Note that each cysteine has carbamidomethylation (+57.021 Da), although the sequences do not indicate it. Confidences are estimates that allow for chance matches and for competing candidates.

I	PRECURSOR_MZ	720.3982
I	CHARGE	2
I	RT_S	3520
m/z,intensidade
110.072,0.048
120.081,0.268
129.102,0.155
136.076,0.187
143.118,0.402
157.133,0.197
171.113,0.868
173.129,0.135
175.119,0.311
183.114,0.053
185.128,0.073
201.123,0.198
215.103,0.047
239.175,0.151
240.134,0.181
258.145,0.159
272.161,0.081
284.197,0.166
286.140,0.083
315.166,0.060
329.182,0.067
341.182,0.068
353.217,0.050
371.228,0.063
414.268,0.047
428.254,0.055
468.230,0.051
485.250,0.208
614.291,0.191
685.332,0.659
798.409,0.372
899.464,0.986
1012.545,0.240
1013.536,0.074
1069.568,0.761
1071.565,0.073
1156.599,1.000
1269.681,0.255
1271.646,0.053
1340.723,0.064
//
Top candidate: VALSGLTIAEYFR (prob. 99%)
Molecular formula: C67H106N16O19
Monoisotopic mass: 1438.7820 Da
Error: -0.1 ppm
Intensity explained: 91%
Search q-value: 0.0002
Measured neutral mass: 1438.782 Da
Peaks accounted for: 120.08 = immonium F, 136.08 = immonium Y, 143.12 = a2+, 157.13 = int(AL-CO), 171.11 = b2+, 173.13 = int(LS-CO), 175.12 = y1+, 183.11 = int(LS-H2O), 185.13 = int(AL), 201.12 = int(LS), 240.13 = int(LSG-H2O), 258.15 = int(LSG), 272.16 = int(ALS), 284.20 = b3+, 329.18 = int(ALSG), 353.22 = b4-H2O+, 371.23 = b4+, 428.25 = b5+, 468.23 = y3-NH3+, 485.25 = y3+, 614.29 = y4+, 685.33 = y5+, 798.41 = y6+, 899.46 = y7+, 1012.55 = y8+, 1069.57 = y9+, 1156.60 = y10+, 1269.68 = y11+, 1340.72 = y12+

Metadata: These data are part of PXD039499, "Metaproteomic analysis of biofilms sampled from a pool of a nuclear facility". The sample: organism: biofilm bacterial community (Sphingomonas, Caulobacter, Acidovorax); material: biofilm scraped from pool wall; setting: storage pool for radioactive materials in a nuclear facility. Digestion enzyme: trypsin. Spectra were acquired on Q Exactive HF.